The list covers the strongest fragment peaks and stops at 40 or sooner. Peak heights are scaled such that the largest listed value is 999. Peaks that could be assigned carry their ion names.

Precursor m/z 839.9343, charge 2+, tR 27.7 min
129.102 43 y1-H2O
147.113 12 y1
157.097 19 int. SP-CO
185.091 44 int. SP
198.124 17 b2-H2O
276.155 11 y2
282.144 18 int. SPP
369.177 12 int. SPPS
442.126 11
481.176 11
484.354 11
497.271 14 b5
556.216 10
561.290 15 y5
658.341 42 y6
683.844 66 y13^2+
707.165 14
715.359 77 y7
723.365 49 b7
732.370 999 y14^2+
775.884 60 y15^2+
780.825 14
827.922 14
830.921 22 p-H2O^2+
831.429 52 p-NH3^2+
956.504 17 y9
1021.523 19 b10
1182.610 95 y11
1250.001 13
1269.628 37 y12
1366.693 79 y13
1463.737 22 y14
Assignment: KSPPSPELQGPPSTEK
Match confidence: secure, 99%
Precursor error: -2.0 ppm
Intensity explained: 95%
Bond coverage: 11 of 15
From protein: Bcl-2-like protein 12 (BCL2L12, Q9HB09)
Order not shown by the fragments: P6-E7, L8-Q9, P12-T14

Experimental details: The biological source of the sample is Homo sapiens. The experiment used HCD for fragmentation.